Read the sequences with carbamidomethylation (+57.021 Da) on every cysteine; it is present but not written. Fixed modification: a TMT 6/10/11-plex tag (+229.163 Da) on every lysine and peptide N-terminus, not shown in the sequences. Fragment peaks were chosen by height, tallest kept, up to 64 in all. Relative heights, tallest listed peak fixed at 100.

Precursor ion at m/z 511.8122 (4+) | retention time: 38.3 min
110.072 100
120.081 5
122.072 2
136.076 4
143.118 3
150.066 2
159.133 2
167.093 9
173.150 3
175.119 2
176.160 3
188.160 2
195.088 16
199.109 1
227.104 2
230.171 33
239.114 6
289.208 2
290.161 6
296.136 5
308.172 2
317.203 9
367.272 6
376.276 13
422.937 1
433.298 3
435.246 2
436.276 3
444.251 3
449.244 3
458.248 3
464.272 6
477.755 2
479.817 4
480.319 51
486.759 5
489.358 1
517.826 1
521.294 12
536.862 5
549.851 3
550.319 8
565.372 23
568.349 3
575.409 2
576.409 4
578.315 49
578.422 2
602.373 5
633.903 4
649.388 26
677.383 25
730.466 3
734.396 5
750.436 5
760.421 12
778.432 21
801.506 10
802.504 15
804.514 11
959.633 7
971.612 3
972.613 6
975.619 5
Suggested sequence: SFGGVTHGLPEKK (confidence 99%)
PTMs: only the fixed ones; Elemental formula: C85[13C]12H157N20[15N]3O24; Error: +5.4 ppm; Observed mass: 2043.220 Da
Interpreted peaks:
110.072,imm. H
120.081,imm. F
167.093,int(HG-CO)
195.088,int(HG)
199.109,int(PE-CO)
227.104,int(PE)
230.171,cleaved tag
239.114,int(TH)
289.208,a1
296.136,int(THG)
308.172,int(HGL)
317.203,b1
367.272,y2^2
376.276,y1
422.937,y7^3
436.276,a2
449.244,b7-H2O^2
458.248,b7^2
464.272,b2
477.755,b8-H2O^2
480.319,y4^2
486.759,b8^2
521.294,b3
536.862,y5^2
550.319,a4
565.372,y6^2
578.315,b4
633.903,y7^2
649.388,a5
677.383,b5
750.436,a6
760.421,b6-H2O
778.432,b6
959.633,y4

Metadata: Organism(s): Mus musculus. Sample conditions: material: skeletal muscle. The protein sample was treated with trypsin for digestion. MS used: Q Exactive HF.